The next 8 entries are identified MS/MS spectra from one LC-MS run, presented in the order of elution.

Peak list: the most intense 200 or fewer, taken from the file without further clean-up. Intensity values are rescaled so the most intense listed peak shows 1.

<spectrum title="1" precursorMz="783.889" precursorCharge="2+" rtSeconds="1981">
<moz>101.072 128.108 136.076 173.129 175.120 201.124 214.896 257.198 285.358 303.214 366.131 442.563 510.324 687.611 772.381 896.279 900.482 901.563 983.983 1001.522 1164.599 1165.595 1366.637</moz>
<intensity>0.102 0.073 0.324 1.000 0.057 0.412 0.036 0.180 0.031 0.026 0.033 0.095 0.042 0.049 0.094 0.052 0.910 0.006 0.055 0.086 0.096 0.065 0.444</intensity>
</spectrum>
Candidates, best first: {"TVSDYTPEEIERK": "probable"}
Intensity explained: 80%
From protein: Elongation factor G (fusA, A0A0B7GUM4)
Position in protein: 46-58
Precursor neutral mass: 1565.763 Da
Ion assignments: 303.214 is y2; 900.482 is y7; 1001.522 is y8; 1164.599 is y9; 1366.637 is y11; 201.124 is b2; 173.129 is a2; 366.131 is int. SDY; 136.076 is imm Y; 1165.595 is y9 M+1

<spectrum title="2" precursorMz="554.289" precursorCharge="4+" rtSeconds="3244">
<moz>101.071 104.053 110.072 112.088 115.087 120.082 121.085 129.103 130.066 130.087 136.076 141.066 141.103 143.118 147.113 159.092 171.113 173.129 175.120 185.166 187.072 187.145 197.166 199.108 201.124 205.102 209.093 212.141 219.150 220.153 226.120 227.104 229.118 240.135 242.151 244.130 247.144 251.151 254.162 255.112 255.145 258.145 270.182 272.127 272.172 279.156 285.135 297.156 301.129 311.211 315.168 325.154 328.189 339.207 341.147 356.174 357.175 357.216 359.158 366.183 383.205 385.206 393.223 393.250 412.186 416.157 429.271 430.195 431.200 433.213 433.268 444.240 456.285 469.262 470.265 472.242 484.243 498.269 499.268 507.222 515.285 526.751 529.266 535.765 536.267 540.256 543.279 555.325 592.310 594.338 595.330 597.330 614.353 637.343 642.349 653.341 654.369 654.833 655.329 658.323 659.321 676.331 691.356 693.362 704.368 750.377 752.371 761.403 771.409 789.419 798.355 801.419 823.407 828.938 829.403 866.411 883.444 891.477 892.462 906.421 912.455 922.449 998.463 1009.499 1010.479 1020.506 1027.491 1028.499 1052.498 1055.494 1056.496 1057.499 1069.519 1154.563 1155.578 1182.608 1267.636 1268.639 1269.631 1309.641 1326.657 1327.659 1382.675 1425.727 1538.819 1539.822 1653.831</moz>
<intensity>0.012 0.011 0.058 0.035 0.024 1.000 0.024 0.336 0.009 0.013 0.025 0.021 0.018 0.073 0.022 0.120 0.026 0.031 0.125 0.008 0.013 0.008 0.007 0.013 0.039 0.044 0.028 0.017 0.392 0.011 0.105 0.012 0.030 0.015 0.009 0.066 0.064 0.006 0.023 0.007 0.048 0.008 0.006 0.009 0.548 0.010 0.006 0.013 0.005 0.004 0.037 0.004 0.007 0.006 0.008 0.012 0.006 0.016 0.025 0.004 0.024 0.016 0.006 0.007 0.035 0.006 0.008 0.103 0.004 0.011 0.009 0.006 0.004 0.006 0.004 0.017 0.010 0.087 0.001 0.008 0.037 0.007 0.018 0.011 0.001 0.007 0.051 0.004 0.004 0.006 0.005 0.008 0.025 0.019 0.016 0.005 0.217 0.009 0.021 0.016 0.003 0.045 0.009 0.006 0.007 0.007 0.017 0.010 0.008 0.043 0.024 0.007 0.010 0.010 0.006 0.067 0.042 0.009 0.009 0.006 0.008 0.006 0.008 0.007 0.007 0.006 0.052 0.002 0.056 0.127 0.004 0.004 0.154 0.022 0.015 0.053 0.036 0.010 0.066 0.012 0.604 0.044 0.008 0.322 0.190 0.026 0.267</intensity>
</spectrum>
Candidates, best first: {"FVADKDLVGSIWNDRPEPR": "secure"}
Intensity explained: 78%
From protein: Aminopeptidase P family protein (FUT82_13130, A0A0B7GR24)
Position in protein: 134-152
Precursor neutral mass: 2213.127 Da
Ion assignments: 175.120 is y1; 272.172 is y2; 498.269 is y4; 654.369 is y5; 385.206 is y6^2+; 883.444 is y7; 1069.519 is y8; 1182.608 is y9; 1269.631 is y10; 1326.657 is y11; 1425.727 is y12; 1538.819 is y13; 1653.831 is y14; 891.477 is y15^2+; 247.144 is b2; 433.213 is b4; 676.331 is b6; 789.419 is b7; 1020.506 is b18^2+; 254.162 is y2-18; 255.145 is y2-17; 383.205 is y3-18; 637.343 is y5-17; 752.371 is y6-17; 866.411 is y7-17; 1052.498 is y8-17; 526.751 is y8-17^2+; 1309.641 is y11-17; 654.833 is y11-18^2+; 655.329 is y11-17^2+; 704.368 is y12-18^2+; 761.403 is y13-17^2+; 658.323 is b6-18; 771.409 is b7-18; 219.150 is a2; 143.118 is int. VA-28; 171.113 is int. VA; 173.129 is int. SI-28; 187.072 is int. AD; 199.108 is int. PE-28; 201.124 is int. SI; 209.093 is int. PE-18; 227.104 is int. PE; 229.118 is int. DL; 240.135 is int. GSI-18; 244.130 is int. DK; 258.145 is int. GSI; 270.182 is int. LVG; 301.129 is int. WN; 315.168 is int. ADK; 328.189 is int. DLV; 357.216 is int. KDL; 359.158 is int. DKD; 416.157 is int. WND; 430.195 is int. ADKD; 456.285 is int. KDLV; 472.242 is int. DKDL; 112.088 is imm R-17; 120.082 is imm F; 159.092 is imm W; 121.085 is imm F M+1; 220.153 is a2 M+1; 431.200 is int. ADKD M+1; 499.268 is y4 M+1; 659.321 is b6-18 M+1; 1327.659 is y11 M+1; 1539.822 is y13 M+1

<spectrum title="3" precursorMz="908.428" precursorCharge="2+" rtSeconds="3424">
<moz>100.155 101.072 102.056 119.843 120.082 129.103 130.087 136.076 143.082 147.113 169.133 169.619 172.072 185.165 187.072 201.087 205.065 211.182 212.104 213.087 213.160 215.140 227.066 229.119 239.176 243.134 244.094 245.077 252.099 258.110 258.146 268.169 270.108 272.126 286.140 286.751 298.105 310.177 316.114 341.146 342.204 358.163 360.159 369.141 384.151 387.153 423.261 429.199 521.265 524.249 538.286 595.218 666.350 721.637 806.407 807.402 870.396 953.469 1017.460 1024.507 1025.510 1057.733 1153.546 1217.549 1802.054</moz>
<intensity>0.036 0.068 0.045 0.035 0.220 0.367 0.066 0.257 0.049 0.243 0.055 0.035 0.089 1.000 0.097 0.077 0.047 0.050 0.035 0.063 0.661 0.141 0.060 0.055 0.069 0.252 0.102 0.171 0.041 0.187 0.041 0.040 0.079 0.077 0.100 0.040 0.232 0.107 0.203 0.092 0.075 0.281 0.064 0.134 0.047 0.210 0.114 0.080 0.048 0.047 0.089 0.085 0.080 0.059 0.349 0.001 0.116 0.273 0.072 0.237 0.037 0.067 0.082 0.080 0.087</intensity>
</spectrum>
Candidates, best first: {"VLEDAAEAFGM[+15.9949]QDLYK": "secure"}
Intensity explained: 69%
Precursor neutral mass: 1814.841 Da
Ion assignments: 147.113 is y1; 310.177 is y2; 423.261 is y3; 538.286 is y4; 666.350 is y5; 870.396 is y7; 1017.460 is y8; 1217.549 is y10; 213.160 is b2; 342.204 is b3; 129.103 is y1-18; 130.087 is y1-17; 521.265 is y4-17; 806.407 is y7-64; 953.469 is y8-64; 1024.507 is y9-64; 185.165 is a2; 258.110 is int. DAA; 272.126 is int. AAE; 298.105 is int. EDA-18; 316.114 is int. EDA; 358.163 is int. LED; 387.153 is int. EDAA; 429.199 is int. LEDA; 101.072 is imm Q; 102.056 is imm E; 120.082 is imm F; 136.076 is imm Y; 1025.510 is y9-64 M+1

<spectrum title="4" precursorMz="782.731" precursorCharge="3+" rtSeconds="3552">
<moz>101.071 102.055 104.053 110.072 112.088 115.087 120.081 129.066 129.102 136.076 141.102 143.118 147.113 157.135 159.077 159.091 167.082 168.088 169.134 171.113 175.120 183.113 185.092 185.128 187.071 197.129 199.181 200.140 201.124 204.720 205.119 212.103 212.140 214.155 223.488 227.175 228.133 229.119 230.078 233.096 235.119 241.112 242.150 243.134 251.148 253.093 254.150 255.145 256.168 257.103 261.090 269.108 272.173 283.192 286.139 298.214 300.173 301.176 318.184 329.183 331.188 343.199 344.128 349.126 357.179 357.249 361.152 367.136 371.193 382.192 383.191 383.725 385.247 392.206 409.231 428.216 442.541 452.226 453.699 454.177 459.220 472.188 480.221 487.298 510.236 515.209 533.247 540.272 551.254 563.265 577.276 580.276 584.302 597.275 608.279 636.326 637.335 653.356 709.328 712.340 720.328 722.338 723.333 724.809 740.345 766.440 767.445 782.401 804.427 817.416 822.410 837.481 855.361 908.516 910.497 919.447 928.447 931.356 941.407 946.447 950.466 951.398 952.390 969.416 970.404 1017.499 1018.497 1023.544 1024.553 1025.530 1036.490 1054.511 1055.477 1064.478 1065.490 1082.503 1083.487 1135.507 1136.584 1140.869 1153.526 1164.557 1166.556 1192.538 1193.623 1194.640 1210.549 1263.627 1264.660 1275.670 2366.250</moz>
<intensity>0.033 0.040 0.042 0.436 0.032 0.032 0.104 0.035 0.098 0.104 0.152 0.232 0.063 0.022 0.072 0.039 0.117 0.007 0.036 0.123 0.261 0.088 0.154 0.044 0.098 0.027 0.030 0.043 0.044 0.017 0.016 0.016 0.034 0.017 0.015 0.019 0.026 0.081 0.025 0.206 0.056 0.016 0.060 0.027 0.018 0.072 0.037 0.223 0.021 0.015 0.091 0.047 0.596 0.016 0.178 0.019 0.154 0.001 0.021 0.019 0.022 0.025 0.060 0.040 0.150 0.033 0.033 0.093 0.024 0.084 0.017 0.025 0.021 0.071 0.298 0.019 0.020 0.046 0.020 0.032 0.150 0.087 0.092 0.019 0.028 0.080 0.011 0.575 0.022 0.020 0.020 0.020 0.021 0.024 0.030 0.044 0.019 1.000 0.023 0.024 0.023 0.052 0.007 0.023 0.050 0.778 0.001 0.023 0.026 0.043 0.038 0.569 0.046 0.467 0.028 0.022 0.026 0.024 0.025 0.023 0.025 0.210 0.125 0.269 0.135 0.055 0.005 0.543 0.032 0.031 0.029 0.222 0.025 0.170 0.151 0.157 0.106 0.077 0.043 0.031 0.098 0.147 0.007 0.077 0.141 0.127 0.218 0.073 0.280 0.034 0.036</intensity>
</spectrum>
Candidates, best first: {"EMTQLHDNIAGLDAAILMHPR": "secure"}
Intensity explained: 74%
From protein: Glycine--tRNA ligase (glyQS, A0A0B7GZ58)
Position in protein: 57-77
Precursor neutral mass: 2345.171 Da
Ion assignments: 175.120 is y1; 272.173 is y2; 409.231 is y3; 205.119 is y3^2+; 540.272 is y4; 653.356 is y5; 766.440 is y6; 383.725 is y6^2+; 837.481 is y7; 908.516 is y8; 1023.544 is y9; 1193.623 is y11; 1264.660 is y12; 261.090 is b2; 740.345 is b6; 855.361 is b7; 969.416 is b8; 1082.503 is b9; 1153.526 is b10; 577.276 is b10^2+; 1210.549 is b11; 255.145 is y2-17; 392.206 is y3-17; 636.326 is y5-17; 344.128 is b3-18; 472.188 is b4-18; 722.338 is b6-18; 951.398 is b8-18; 952.390 is b8-17; 1064.478 is b9-18; 533.247 is b9-17^2+; 1135.507 is b10-18; 1192.538 is b11-18; 597.275 is b11-17^2+; 102.055 is a1; 233.096 is a2; 129.066 is int. AG; 143.118 is int. GL-28; 157.135 is int. IA-28; 159.077 is int. DA-28; 171.113 is int. GL; 185.128 is int. IA; 187.071 is int. DA; 199.181 is int. IL-28; 200.140 is int. NI-28; 201.124 is int. LD-28; 214.155 is int. QL-28; 227.175 is int. IL; 228.133 is int. NI; 229.119 is int. LD; 230.078 is int. DN; 235.119 is int. HP; 241.112 is int. MH-28; 242.150 is int. QL; 253.093 is int. HD; 256.168 is int. AAI; 269.108 is int. MH; 286.139 is int. GLD; 298.214 is int. AIL; 343.199 is int. TQL; 357.179 is int. AGLD; 361.152 is int. MTQ; 367.136 is int. HDN; 371.193 is int. LDAA; 382.192 is int. LMH; 480.221 is int. LHDN; 101.071 is imm Q; 104.053 is imm M; 110.072 is imm H; 112.088 is imm R-17; 637.335 is y5-17 M+1; 767.445 is y6 M+1; 1024.553 is y9 M+1

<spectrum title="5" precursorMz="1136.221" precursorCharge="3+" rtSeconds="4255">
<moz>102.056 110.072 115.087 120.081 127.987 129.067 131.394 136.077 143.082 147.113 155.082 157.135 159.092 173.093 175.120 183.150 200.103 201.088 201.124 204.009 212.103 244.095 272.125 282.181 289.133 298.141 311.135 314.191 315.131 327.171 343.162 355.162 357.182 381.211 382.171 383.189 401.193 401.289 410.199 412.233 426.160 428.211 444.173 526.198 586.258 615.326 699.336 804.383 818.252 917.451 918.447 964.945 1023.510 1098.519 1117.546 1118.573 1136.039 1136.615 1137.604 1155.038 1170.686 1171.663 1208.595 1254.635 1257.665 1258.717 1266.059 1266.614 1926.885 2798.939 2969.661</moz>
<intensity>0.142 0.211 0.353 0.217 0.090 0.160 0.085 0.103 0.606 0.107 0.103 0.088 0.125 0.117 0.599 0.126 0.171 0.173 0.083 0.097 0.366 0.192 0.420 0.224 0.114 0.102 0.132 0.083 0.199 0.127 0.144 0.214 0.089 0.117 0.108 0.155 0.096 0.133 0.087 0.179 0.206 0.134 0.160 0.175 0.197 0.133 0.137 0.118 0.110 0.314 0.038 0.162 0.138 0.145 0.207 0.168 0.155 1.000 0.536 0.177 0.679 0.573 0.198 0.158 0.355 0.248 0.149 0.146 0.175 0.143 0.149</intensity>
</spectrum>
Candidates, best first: {"AAEAGADILDTAISSM[+15.9949]SM[+15.9949]GTSHSPTETIVEILR": "probable"}
Intensity explained: 28%
From protein: Oxaloacetate decarboxylase alpha chain (oadA, A0A0B7GW12)
Position in protein: 218-250
Precursor neutral mass: 3405.641 Da
Ion assignments: 175.120 is y1; 401.289 is y3; 1170.686 is y10; 143.082 is b2; 272.125 is b3; 343.162 is b4; 699.336 is b8; 382.171 is b5-18; 115.087 is a2; 200.103 is int. AGA; 244.095 is int. GAD; 315.131 is int. AGAD; 102.056 is imm E; 110.072 is imm H

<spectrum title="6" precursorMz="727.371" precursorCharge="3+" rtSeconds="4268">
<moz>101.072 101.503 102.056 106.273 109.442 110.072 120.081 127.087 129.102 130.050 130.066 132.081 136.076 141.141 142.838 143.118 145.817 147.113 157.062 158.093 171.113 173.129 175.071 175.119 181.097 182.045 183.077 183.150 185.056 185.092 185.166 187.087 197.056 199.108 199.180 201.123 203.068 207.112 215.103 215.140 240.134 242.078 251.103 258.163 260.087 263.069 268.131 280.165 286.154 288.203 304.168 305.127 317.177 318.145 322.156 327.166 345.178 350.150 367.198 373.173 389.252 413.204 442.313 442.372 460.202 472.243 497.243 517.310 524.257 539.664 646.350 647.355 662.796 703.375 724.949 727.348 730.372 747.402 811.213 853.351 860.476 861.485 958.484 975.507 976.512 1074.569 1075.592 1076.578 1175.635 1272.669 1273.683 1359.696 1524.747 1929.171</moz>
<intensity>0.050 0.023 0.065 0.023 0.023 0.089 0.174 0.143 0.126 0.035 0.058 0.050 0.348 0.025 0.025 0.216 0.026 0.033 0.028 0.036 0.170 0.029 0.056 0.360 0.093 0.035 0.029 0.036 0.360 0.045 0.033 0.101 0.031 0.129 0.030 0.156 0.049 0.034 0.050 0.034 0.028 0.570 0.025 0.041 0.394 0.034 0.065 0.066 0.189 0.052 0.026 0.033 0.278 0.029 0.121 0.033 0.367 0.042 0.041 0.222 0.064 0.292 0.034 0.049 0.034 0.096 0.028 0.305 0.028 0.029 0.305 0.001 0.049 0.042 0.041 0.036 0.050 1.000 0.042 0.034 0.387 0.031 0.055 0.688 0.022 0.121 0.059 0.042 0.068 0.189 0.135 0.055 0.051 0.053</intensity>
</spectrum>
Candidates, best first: {"DSGIVWYSPTVDITEQTIR": "secure"}
Intensity explained: 76%
From protein: Outer membrane protein (FUT82_11225, A0A0B7GUJ8)
Position in protein: 148-166
Precursor neutral mass: 2179.091 Da
Ion assignments: 175.119 is y1; 288.203 is y2; 389.252 is y3; 517.310 is y4; 646.350 is y5; 747.402 is y6; 860.476 is y7; 975.507 is y8; 1074.569 is y9; 1175.635 is y10; 1272.669 is y11; 1359.696 is y12; 203.068 is b2; 260.087 is b3; 373.173 is b4; 472.243 is b5; 158.093 is y1-17; 730.372 is y6-17; 958.484 is y8-17; 185.056 is b2-18; 242.078 is b3-18; 175.071 is a2; 345.178 is a4; 143.118 is int. GI-28; 171.113 is int. GI; 173.129 is int. TV-28; 181.097 is int. PT-18; 185.092 is int. SP; 199.108 is int. PT; 201.123 is int. TV; 215.103 is int. VD; 215.140 is int. IT; 251.103 is int. YS; 286.154 is int. VW; 322.156 is int. WY-28; 350.150 is int. WY; 413.204 is int. PTVD; 460.202 is int. TEQT; 101.072 is imm Q; 102.056 is imm E; 136.076 is imm Y; 647.355 is y5 M+1; 861.485 is y7 M+1; 976.512 is y8 M+1; 1273.683 is y11 M+1

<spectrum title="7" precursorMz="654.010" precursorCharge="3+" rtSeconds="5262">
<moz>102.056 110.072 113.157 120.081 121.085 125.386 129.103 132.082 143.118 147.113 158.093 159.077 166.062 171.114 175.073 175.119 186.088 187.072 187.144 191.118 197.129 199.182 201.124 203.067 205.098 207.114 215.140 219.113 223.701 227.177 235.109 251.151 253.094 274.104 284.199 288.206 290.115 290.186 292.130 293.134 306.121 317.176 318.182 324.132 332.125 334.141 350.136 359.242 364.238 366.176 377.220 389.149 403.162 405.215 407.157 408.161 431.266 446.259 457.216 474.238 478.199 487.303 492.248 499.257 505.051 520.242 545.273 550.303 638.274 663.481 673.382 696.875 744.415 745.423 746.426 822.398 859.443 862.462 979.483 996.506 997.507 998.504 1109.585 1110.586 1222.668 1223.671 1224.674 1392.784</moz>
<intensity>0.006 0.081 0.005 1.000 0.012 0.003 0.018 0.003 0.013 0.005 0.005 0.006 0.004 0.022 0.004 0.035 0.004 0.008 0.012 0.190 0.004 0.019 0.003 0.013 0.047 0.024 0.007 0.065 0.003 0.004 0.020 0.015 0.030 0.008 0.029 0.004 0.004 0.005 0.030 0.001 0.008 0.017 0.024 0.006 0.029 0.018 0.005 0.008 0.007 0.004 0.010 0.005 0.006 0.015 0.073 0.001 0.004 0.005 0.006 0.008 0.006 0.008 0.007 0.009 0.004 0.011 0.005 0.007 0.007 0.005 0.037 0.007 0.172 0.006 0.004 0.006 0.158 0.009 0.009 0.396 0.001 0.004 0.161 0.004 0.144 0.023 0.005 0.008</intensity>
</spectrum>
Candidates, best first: {"FADSFGILIHDAWQALR": "secure"}
Intensity explained: 93%
From protein: Alkyl hydroperoxide reductase C (ahpC, A0A0B7GXQ1)
Position in protein: 107-123
Precursor neutral mass: 1959.008 Da
Ion assignments: 175.119 is y1; 288.206 is y2; 359.242 is y3; 487.303 is y4; 673.382 is y5; 744.415 is y6; 859.443 is y7; 996.506 is y8; 1109.585 is y9; 1222.668 is y10; 1392.784 is y12; 219.113 is b2; 334.141 is b3; 158.093 is y1-17; 979.483 is y8-17; 862.462 is y15-18^2+; 403.162 is b4-18; 191.118 is a2; 143.118 is int. GI-28; 159.077 is int. AD-28; 171.114 is int. GI; 175.073 is int. DS-28; 187.072 is int. AD; 199.182 is int. IL-28; 203.067 is int. DS; 205.098 is int. FG; 207.114 is int. SF-28; 227.177 is int. IL; 235.109 is int. SF; 251.151 is int. IH; 253.094 is int. HD; 274.104 is int. ADS; 284.199 is int. GIL; 292.130 is int. SFG; 318.182 is int. FGI; 324.132 is int. HDA; 332.125 is int. DSF-18; 350.136 is int. DSF; 364.238 is int. LIH; 366.176 is int. IHD; 405.215 is int. SFGI; 407.157 is int. DSFG; 431.266 is int. FGIL; 110.072 is imm H; 120.081 is imm F; 121.085 is imm F M+1; 293.134 is int. SFG M+1; 408.161 is int. DSFG M+1; 745.423 is y6 M+1; 746.426 is y6 M+2; 997.507 is y8 M+1; 1110.586 is y9 M+1; 1223.671 is y10 M+1; 1224.674 is y10 M+2

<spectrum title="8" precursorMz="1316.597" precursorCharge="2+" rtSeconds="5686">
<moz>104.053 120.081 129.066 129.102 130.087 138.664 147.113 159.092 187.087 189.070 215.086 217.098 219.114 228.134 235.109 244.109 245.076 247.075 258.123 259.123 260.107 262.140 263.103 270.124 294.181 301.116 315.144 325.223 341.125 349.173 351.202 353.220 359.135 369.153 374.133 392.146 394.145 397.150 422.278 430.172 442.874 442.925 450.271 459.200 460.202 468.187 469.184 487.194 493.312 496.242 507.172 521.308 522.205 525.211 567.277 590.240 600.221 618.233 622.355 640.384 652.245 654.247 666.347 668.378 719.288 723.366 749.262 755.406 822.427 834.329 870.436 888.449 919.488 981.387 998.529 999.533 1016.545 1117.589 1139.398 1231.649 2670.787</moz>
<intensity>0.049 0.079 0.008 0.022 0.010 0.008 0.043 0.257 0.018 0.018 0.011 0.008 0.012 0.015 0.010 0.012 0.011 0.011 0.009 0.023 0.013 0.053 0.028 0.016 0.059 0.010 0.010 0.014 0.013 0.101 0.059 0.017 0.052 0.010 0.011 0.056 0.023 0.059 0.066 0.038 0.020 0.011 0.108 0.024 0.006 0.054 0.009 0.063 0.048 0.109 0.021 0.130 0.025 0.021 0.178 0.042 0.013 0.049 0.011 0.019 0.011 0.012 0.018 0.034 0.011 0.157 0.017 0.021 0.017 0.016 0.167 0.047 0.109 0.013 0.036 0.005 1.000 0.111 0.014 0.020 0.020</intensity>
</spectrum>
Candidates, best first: {"DGWAGMFDEFDMLTPPVGVAFSDK": "secure"}
Intensity explained: 79%
Precursor neutral mass: 2631.179 Da
Ion assignments: 147.113 is y1; 262.140 is y2; 349.173 is y3; 496.242 is y4; 567.277 is y5; 666.347 is y6; 723.366 is y7; 919.488 is y9; 1016.545 is y10; 1117.589 is y11; 359.135 is b3; 430.172 is b4; 487.194 is b5; 618.233 is b6; 129.102 is y1-18; 130.087 is y1-17; 998.529 is y10-18; 341.125 is b3-18; 469.184 is b5-18; 600.221 is b6-18; 459.200 is a5; 590.240 is a6; 129.066 is int. AG; 189.070 is int. GM; 217.098 is int. FS-18; 219.114 is int. AF; 228.134 is int. GVA; 235.109 is int. FS; 244.109 is int. GW; 245.076 is int. DE; 247.075 is int. DM; 258.123 is int. WA; 260.107 is int. AGM; 263.103 is int. FD; 294.181 is int. PPV; 315.144 is int. GWA; 351.202 is int. PPVG; 353.220 is int. PVGV; 374.133 is int. FDE-18; 392.146 is int. FDE; 394.145 is int. MFD; 450.271 is int. PPVGV; 507.172 is int. DEFD; 521.308 is int. PPVGVA; 104.053 is imm M; 120.081 is imm F; 159.092 is imm W; 460.202 is a5 M+1; 999.533 is y10-18 M+1

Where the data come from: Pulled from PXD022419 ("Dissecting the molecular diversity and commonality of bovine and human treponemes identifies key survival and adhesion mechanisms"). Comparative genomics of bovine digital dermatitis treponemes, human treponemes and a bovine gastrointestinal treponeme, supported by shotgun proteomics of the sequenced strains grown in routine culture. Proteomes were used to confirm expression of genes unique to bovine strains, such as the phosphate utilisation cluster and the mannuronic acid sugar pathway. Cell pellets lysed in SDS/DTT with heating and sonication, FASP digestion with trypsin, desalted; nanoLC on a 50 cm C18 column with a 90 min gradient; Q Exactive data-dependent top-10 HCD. The sample: material: cell pellet. The peptides come from proteins digested with trypsin. The experiment used Q Exactive as its mass spectrometer.